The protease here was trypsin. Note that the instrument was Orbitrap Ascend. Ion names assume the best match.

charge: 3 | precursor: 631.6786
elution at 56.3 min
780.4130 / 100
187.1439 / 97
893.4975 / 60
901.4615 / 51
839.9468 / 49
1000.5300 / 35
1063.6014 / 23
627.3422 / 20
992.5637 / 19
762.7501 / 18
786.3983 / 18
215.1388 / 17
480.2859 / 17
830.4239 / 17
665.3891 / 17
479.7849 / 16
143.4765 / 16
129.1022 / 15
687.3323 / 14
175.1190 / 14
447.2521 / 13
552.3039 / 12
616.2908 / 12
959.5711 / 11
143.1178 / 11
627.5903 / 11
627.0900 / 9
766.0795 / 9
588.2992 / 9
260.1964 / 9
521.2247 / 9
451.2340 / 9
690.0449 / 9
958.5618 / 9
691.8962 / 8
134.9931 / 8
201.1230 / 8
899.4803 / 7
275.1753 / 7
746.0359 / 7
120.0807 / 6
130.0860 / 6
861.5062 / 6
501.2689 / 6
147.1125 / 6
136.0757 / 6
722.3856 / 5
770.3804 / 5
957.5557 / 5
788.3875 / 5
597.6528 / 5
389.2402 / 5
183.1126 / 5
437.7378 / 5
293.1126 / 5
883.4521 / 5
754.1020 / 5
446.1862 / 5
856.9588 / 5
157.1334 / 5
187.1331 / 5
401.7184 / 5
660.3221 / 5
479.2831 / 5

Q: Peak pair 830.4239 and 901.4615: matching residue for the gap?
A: The match is alanine (A): gap 71.0376, residue mass 71.0371.

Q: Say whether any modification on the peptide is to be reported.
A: Negative.

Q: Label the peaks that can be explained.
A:
  147.11 y1
  260.20 y2
  389.24 y3
  552.30 y4
  665.39 y5
  780.41 y6
  893.50 y7
  447.25 y7^2
  992.56 y8
  1063.60 y9
  839.95 y15^2
  215.14 b2
  660.32 b6
  830.42 b8
  901.46 b9
  451.23 b9^2
  1000.53 b10
  129.10 y1-18
  130.09 y1-17
  883.45 b9-18
  187.14 a2
  183.11 IS-18 internal
  201.12 IS internal
  293.11 YE internal
  446.19 SDKD internal
  521.22 DLYE internal
  136.08 immonium Y

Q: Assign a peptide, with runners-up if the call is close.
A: TISDKDGIAVIDLYELK [very strong]